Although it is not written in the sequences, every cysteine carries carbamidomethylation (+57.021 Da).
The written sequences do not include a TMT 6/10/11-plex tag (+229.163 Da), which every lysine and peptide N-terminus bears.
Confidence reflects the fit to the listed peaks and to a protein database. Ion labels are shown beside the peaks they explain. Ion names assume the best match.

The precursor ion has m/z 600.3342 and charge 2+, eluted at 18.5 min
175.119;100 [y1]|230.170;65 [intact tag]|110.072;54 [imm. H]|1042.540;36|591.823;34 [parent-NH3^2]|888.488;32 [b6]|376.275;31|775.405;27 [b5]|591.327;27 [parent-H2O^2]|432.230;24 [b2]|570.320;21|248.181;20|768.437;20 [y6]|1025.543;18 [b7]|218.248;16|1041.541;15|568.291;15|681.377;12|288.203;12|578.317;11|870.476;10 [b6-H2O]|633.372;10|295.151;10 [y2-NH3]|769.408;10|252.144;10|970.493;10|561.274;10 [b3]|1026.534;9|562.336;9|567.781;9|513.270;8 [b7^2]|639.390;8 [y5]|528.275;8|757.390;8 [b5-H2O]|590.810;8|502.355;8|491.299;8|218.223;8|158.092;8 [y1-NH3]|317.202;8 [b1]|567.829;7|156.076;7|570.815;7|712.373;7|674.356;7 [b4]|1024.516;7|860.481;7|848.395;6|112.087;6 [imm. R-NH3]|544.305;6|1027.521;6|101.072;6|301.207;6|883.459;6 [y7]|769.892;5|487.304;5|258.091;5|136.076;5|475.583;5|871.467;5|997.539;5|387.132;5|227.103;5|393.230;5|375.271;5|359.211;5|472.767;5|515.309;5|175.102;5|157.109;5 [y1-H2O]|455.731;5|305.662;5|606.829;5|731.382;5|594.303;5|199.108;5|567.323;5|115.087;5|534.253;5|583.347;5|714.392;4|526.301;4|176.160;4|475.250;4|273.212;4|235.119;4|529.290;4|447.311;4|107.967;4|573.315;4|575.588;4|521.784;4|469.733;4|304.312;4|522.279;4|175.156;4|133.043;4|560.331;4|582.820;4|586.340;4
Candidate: SDELTIHR
Confidence: 0.99
Modified residues: only the fixed ones
Formula: C48[13C]4H87N14[15N]O17
Matched intensity: 46%
Cleavages seen: 7 of 7
Protein's organism: Rattus norvegicus
Order not fixed by the main ion series: none

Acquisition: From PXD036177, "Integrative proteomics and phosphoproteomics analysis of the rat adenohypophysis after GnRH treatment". The sample under study is from Rattus norvegicus. The sample: material: adenohypophysis; multiplexed conditions: negative control and GnRH (gonadorelin) treated. Proteolysis was carried out with trypsin. Instrument: Q Exactive HF, HCD.